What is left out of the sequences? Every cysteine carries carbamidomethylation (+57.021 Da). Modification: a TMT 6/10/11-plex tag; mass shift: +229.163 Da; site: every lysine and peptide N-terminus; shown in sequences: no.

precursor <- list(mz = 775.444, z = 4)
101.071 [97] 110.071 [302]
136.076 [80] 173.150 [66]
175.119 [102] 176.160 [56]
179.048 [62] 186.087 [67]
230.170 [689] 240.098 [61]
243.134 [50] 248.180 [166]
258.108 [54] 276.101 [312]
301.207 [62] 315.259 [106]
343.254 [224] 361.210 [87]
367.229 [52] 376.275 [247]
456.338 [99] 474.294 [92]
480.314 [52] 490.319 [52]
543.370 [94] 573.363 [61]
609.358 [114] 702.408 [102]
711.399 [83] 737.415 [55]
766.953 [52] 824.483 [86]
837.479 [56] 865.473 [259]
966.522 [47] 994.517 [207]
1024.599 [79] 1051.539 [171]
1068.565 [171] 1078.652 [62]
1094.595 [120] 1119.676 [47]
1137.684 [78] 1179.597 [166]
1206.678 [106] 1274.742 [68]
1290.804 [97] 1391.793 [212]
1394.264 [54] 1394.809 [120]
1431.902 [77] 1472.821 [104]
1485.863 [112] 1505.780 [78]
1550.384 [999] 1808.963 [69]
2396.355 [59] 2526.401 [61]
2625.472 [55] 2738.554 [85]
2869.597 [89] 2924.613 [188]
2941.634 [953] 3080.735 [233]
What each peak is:
* 101.071 = imm Q
* 136.076 = imm Y
* 230.170 = tag ion
* 361.210 = b1
* 376.275 = y1
* 474.294 = b2
* 573.363 = b3
* 702.408 = b4
* 837.479 = a5
* 865.473 = b5
* 966.522 = b6
* 1078.652 = y5
* 1290.804 = y7
* 1808.963 = b11
* 2526.401 = y15
* 2625.472 = y16
* 2738.554 = y17
Top candidate: MLVEYTQNQKDVLSEKEK (confidence 99%)
Monoisotopic mass: 3097.7505 Da | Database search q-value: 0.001 | Protein match: Regulation of nuclear pre-mRNA domain-containing protein 1B (RPRD1B, Q9NQG5) | Measured neutral mass: 3097.747 Da

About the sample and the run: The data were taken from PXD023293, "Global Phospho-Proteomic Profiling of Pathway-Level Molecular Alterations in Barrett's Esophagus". Source species: Homo sapiens. Conditions of this sample: material: esophageal biopsy; multiplexed: Barrett's esophagus, paired adjacent normal and non-Barrett's control biopsies. The protease used was trypsin. Instrument used: Q Exactive HF-X. Fragment peaks have been charge-reduced to 1+ wherever their charge could be determined.